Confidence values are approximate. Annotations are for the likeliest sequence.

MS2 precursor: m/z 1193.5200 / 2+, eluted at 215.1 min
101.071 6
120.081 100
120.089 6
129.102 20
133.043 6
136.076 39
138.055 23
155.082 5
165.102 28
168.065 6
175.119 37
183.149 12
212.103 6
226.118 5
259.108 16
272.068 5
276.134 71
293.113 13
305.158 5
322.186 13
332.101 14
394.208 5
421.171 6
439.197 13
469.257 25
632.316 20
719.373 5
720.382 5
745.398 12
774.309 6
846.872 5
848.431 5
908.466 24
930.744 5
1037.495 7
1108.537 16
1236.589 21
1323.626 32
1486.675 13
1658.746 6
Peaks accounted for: Imm-Q (101.071); Imm-F (120.081); Imm-C(cam) (133.043); Imm-Y (136.076); y1 (175.119); b2-NH3 (259.108); b2 (276.134); YE internal (293.113); y2-NH3 (305.158); y2 (322.186); C[+57.0215]GN internal (332.101); QYE internal (421.171); b3 (439.197); y3 (469.257); y4 (632.316); y5 (745.398); y6 (908.466); y7 (1037.495); y8 (1108.537); y10 (1236.589); y11 (1323.626); y12 (1486.675)
Matches:
  FQYEC[+57.0215]GNYSGAAEYLYFFR via the M+1 peak - favoured
  FQYEC[+57.0215]GN[+0.9840]YSGAAEYLYFFR - outside chance
From protein: Eukaryotic translation initiation factor 3 subunit E (EIF3E, P60228)
Location: 137-155
Species: Homo sapiens

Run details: Origin (species): Homo sapiens. Proteolysis: trypsin. Precursors were fragmented using HCD.